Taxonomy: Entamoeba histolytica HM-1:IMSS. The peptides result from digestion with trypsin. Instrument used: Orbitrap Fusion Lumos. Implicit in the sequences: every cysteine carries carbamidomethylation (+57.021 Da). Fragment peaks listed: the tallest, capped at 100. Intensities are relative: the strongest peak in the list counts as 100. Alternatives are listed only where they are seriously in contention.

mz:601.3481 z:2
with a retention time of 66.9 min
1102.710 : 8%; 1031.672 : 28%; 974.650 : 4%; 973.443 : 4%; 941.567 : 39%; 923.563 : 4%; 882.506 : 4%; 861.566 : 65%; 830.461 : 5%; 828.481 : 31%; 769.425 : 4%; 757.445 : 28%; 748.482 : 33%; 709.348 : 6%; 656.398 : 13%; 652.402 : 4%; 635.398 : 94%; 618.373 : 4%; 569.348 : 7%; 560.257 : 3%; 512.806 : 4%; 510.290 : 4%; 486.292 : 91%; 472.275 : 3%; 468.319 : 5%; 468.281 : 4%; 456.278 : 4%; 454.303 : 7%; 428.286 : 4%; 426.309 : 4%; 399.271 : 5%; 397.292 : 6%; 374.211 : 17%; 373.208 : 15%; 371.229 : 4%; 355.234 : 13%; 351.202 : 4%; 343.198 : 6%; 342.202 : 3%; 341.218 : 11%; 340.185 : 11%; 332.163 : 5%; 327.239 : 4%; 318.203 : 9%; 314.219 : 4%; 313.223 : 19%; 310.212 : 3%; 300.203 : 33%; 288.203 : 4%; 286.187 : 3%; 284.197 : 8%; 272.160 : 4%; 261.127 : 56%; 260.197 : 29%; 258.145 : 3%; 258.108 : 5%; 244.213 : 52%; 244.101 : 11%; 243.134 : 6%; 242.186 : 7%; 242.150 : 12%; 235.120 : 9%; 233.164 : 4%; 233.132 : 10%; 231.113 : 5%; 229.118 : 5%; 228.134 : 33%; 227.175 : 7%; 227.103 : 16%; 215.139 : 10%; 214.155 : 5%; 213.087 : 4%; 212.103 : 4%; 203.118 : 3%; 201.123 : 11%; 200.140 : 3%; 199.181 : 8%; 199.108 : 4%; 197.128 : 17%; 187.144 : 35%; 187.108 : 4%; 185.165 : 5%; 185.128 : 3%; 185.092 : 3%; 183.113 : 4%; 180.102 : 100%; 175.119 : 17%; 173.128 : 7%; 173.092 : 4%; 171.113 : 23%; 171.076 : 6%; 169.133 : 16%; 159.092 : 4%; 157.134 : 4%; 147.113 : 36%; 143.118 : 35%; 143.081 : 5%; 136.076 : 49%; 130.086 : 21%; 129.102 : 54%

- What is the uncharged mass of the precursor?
  1200.682 Da; that is (m/z − 1.00728) times 2.

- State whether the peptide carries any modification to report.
  Yes. What should be reported: oxidation on M2.

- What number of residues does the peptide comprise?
  It contains 11 residues.

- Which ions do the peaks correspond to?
  147.113: y1, 260.197: y2, 486.292: y4, 656.398: y6, 757.445: y7, 828.481: y8, 941.567: y9, 261.127: b2, 374.211: b3, 129.102: y1-H2O, 130.086: y1-NH3, 242.186: y2-H2O, 371.229: y3-H2O, 468.281: y4-H2O, 923.563: y9-H2O, 197.128: b2-CH4SO, 310.212: b3-CH4SO, 652.402: b7-CH4SO, 233.132: a2, 569.348: prec-CH4SO²⁺, 272.160: int(TGI), 332.163: int(M[Oxidation]LA), 340.185: int(IPE), 343.198: int(LATG)

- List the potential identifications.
  LM[Oxidation]LATGIPELK
Posterior probability: 99%
Further peaks fit a co-eluting peptide: VAGILLPHIIR, charge 2, m/z 601.39; its peaks: 171.113: b2, 175.119: y1, 228.134: b3, 288.203: y2, 341.218: b4, 454.303: b5, 635.398: y5, 748.482: y6, 861.566: y7, 974.650: y8, 1031.672: y9, 1102.710: y10